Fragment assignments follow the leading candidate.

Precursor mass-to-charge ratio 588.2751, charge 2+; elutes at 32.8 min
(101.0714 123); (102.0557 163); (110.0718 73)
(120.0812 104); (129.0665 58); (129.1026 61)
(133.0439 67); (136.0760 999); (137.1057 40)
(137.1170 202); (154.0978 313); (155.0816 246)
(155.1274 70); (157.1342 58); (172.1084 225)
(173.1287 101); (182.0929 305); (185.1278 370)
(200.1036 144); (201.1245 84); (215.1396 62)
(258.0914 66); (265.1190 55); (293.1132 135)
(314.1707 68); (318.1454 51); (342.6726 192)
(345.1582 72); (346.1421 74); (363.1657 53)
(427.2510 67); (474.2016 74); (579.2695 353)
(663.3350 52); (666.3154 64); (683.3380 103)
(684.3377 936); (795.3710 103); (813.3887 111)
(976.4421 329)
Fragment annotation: 185.1278: y1 | 314.1707: y2 | 427.2510: y3 | 684.3377: y5 | 342.6726: y5²⁺ | 813.3887: y6 | 976.4421: y7 | 200.1036: b2 | 363.1657: b3 | 795.3710: y6-H2O | 182.0929: b2-H2O | 345.1582: b3-H2O | 346.1421: b3-NH3 | 474.2016: b4-H2O | 101.0714: a1 | 172.1084: a2 | 579.2695: p-H2O²⁺ | 258.0914: PC(+57.02) internal | 265.1190: YE-CO internal | 293.1132: YE internal | 102.0557: immonium E | 133.0439: immonium C(cam) | 136.0760: immonium Y
Candidate peptides: {"QAYEPC(+57.02)LER(+10.01)": "confident, 99%"}
Elemental formula: C43[13C]6H76N10[15N]4O17S
Monoisotopic mass: 1174.5316 Da
Mass error: +3.4 ppm
Bond coverage: 6 of 8
From protein: Unconventional myosin-Ib (MYO1B, O43795)
Location: 636-644
Precursor neutral mass: 1174.536 Da
Residues the ladder does not order: Q1-A2, P5-C6

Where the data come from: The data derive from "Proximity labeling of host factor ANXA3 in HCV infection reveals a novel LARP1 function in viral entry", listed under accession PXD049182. SILAC-labeled Huh7.5 cells, biotin labeling, streptavidin pull-down of mixed light/heavy lysates, SDS-PAGE and in-gel trypsin digestion; nanoAcquity C18 60 min gradient, Q Exactive DDA top15 HCD. Conditions of this sample: organism: Homo sapiens; hepatitis C virus; strain: Huh7.5; material: cell lysate streptavidin pull-down; extract: biotinylated proteins, streptavidin enrichment, in-gel trypsin digest. Proteolysis was carried out with trypsin. Spectra were recorded on Q Exactive using HCD fragmentation.